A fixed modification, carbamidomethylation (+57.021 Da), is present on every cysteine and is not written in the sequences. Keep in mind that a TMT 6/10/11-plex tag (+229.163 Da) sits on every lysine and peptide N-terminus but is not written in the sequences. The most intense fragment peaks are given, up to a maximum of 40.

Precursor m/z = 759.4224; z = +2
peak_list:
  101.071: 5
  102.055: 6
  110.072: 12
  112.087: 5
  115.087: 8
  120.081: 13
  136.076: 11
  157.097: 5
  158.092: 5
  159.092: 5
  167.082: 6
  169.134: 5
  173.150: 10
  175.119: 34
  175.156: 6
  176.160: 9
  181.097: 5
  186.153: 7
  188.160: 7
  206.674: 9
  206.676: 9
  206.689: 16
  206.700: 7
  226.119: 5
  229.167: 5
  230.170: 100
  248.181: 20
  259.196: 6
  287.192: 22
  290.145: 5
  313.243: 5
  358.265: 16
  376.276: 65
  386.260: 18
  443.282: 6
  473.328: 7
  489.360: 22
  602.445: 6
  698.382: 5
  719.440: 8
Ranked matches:
1) GVGYET(ph)ILK 80%
2) GVGY(ph)ETILK 15%
Localization is not certain.
From protein: G-protein coupled receptor family C group 5 member C (GPRC5C, Q9NQ84)
Residues: 321-329
Matched peaks under the best match:
102.055	imm(E)
136.076	imm(Y)
230.170	whole tag
259.196	a1
287.192	b1
358.265	a2
376.276	y1
386.260	b2
443.282	b3
489.360	y2
602.445	y3

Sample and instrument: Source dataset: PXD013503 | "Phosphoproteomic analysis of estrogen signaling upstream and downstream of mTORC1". Taxon: Homo sapiens. The sample: strain: MCF-7; material: cells; mixed conditions: estrogen; estrogen plus rapamycin. Measured on Q Exactive.